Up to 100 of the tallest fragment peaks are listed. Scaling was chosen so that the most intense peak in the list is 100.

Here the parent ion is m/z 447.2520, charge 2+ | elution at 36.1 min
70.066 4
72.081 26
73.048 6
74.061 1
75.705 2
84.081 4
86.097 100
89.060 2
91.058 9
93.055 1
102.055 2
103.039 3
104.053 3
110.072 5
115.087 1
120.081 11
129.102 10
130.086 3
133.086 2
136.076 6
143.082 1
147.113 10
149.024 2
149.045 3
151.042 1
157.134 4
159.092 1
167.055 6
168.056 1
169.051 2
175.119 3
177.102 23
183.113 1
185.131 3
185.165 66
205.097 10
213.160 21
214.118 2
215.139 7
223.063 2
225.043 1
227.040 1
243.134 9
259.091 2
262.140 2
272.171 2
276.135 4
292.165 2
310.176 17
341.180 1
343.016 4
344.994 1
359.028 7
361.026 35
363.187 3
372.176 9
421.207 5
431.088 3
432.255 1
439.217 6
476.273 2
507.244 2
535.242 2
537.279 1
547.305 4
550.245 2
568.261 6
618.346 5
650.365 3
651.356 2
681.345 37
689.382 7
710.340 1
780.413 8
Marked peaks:
147.113: y1
310.176: y2
439.217: y3
568.261: y4
681.345: y5
341.180: y5²⁺
780.413: y6
213.160: b2
129.102: y1-H2O
130.086: y1-NH3
292.165: y2-H2O
421.207: y3-H2O
550.245: y4-H2O
185.165: a2
215.139: int. LE-CO
243.134: int. LE
259.091: int. EE
372.176: int. LEE
535.242: int. LEEY
72.081: immonium V
84.081: immonium K-NH3
86.097: immonium L/I
102.055: immonium E
136.076: immonium Y
Top hit: LVLEEYK 0.99
Theoretical neutral mass: 892.4906 Da
Precursor mass error: -1.3 ppm
Cleavages seen: 6 of 6
Taxon: Paracoccus denitrificans
Stretches of unproven order: none

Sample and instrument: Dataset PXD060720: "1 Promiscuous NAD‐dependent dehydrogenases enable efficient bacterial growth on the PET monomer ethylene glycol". The analysed material came from Paracoccus denitrificans SD1. Conditions of this sample: material: cells. Cleavage enzyme: trypsin. Mass spectrometer: Orbitrap Exploris 480. Fragmentation method: HCD.